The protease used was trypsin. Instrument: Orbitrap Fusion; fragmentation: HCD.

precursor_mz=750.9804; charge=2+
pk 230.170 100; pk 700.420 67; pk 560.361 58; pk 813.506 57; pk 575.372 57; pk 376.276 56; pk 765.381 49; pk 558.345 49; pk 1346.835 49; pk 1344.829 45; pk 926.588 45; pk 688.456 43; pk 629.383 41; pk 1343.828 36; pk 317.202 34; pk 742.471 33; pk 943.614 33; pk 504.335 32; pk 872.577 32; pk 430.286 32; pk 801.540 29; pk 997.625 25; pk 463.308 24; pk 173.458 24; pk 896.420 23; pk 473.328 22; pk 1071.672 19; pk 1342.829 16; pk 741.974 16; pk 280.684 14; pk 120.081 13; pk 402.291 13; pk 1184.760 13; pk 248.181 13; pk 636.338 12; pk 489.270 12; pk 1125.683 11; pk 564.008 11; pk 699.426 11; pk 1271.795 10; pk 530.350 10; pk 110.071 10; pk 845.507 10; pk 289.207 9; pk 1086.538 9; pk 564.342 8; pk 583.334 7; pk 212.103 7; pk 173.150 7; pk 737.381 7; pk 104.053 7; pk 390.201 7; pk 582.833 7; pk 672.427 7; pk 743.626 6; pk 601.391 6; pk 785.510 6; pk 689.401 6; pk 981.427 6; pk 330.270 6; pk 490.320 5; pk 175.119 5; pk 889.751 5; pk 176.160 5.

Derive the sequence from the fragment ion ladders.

Neutral mass 1499.946 Da (precursor m/z 750.9804, 2+).

y-ion series, C-terminus onward, starting at 19.018 (water plus a proton):
y1 376.276: +357.258 = K(+229.16)
y2 504.335: +128.059 = Q
y3 575.372: +71.037 = A
y4 688.456: +113.084 = L/I
y5 801.540: +113.084 = L/I
y6 872.577: +71.037 = A
y7 943.614: +71.037 = A
y8 1071.672: +128.058 = Q
y9 1184.760: +113.088 = L/I
Delta mass, final y ion to intact peptide (MH+): 316.19 = S with the terminal +229.16

b-ion series, N-terminus onward, starting at 1.007 (a proton):
b1 317.202: +316.195 = S with the terminal +229.16
b2 430.286: +113.084 = L/I
b3 558.345: +128.059 = Q
b4 629.383: +71.038 = A
b5 700.420: +71.037 = A
b6 813.506: +113.086 = L/I
b7 926.588: +113.082 = L/I
b8 997.625: +71.037 = A
b9 1125.683: +128.058 = Q
Difference between MH+ less water and the last b ion: 357.26 = K(+229.16)

(+229.16)-SLQAALLAQK(+229.16) matches; calculated mass 1499.944 Da. Caveat: nothing in these steps tells L from I.

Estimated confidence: 0.99
Peak assignments: 376.276 (y1), 504.335 (y2), 575.372 (y3), 688.456 (y4), 801.540 (y5), 872.577 (y6), 943.614 (y7), 1071.672 (y8), 1184.760 (y9), 317.202 (b1), 430.286 (b2), 558.345 (b3), 629.383 (b4), 700.420 (b5), 813.506 (b6), 926.588 (b7), 997.625 (b8), 1125.683 (b9), 289.207 (a1), 402.291 (a2), 530.350 (a3), 601.391 (a4), 672.427 (a5), 785.510 (a6), 741.974 (p-H2O 2+), 742.471 (p-NH3 2+), 230.170 (whole tag)